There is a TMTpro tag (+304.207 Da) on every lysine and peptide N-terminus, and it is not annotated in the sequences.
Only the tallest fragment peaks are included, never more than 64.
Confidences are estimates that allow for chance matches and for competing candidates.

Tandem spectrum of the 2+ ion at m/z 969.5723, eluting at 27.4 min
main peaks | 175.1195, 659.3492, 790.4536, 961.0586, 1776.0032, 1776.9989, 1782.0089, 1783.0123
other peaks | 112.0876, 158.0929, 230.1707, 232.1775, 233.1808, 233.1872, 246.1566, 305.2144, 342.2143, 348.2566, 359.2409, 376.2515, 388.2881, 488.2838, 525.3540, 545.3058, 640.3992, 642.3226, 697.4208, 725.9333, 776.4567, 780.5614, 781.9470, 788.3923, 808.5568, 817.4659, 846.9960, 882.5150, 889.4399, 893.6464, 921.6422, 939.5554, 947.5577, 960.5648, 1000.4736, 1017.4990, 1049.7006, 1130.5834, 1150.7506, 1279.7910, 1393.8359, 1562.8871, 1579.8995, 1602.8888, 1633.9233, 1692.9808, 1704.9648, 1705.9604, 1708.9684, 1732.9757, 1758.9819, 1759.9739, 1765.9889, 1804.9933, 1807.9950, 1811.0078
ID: AKLQTENGELAR - 99%
Molecular formula: C71[13C]14H146N20[15N]4O26; Calculated mass: 1937.1191 Da; Error: +5.6 ppm; Cleavages seen: 11 of 11; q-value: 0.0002; Protein match: Myosin-6 (Myh6, Q02566); Organism: Mus musculus
Fragment ions: 112.0876 imm(R-NH3) | 158.0929 y1-NH3 | 175.1195 y1 | 246.1566 y2 | 305.2144 intact tag | 342.2143 y3-NH3 | 348.2566 a1 | 359.2409 y3 | 376.2515 b1 | 488.2838 y4 | 545.3058 y5 | 640.3992 b6++ | 642.3226 y6-NH3 | 659.3492 y6 | 697.4208 b7++ | 725.9333 b8++ | 780.5614 a2 | 781.9470 y11++ | 788.3923 y7 | 790.4536 b9++ | 808.5568 b2 | 846.9960 b10++ | 882.5150 b11++ | 889.4399 y8 | 893.6464 a3 | 921.6422 b3 | 960.5648 precursor-H2O++ | 961.0586 precursor-NH3++ | 1000.4736 y9-NH3 | 1017.4990 y9 | 1049.7006 b4 | 1130.5834 y10 | 1150.7506 b5 | 1279.7910 b6 | 1393.8359 b7 | 1562.8871 y11 | 1579.8995 b9 | 1692.9808 b10

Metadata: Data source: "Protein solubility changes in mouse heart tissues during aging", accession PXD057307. organism=Mus musculus. The study examines how protein solubility changes in mouse heart tissue with aging, profiling soluble and insoluble protein fractions. Samples from different ages were labeled with 18-plex TMT, pooled and fractionated, so each run holds all conditions. Recorded for this sample: material: heart tissue; fraction: 40. Protease: trypsin. Instrument used: Q Exactive HF. Fragmentation used: HCD.